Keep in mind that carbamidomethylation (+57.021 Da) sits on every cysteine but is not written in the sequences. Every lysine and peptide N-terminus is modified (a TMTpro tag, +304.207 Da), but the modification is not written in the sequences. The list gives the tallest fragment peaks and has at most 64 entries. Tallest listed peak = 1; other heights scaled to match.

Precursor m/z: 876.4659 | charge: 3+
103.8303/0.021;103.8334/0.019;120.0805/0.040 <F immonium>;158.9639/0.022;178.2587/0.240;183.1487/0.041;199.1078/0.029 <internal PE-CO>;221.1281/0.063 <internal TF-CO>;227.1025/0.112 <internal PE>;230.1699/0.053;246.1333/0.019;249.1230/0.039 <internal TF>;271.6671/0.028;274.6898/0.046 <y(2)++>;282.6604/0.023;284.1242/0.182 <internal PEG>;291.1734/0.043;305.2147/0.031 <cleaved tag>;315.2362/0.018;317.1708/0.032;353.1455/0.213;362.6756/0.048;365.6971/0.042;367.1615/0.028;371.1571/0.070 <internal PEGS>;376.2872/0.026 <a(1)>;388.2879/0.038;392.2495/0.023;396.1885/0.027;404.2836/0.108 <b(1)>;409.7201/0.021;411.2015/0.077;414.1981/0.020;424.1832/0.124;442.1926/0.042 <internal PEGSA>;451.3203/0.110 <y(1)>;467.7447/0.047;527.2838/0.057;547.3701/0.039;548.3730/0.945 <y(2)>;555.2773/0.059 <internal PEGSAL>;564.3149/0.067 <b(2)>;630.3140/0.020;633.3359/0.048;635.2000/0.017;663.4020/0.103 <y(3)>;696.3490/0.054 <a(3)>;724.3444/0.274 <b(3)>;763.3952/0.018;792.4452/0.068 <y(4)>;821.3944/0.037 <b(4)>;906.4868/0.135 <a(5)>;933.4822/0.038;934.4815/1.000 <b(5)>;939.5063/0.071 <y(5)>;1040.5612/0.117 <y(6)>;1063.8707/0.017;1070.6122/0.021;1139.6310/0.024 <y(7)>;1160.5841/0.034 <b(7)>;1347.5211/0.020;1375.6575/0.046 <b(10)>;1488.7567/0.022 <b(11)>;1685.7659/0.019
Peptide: VCCPLPEGSALVTFEDPK
Reliability: secure
Theoretical neutral mass: 2626.3632 Da
Precursor mass error: +4.8 ppm
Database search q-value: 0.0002
Protein match: Interferon-induced 35 kDa protein homolog (Ifi35, Q9D8C4)
Protein's organism: Mus musculus
Order not fixed by the main ion series: P6-E7, G8-A10

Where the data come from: Species sampled: Mus musculus. Proteins were subjected to digestion with trypsin. Note that the data were acquired on Orbitrap Fusion Lumos with HCD fragmentation.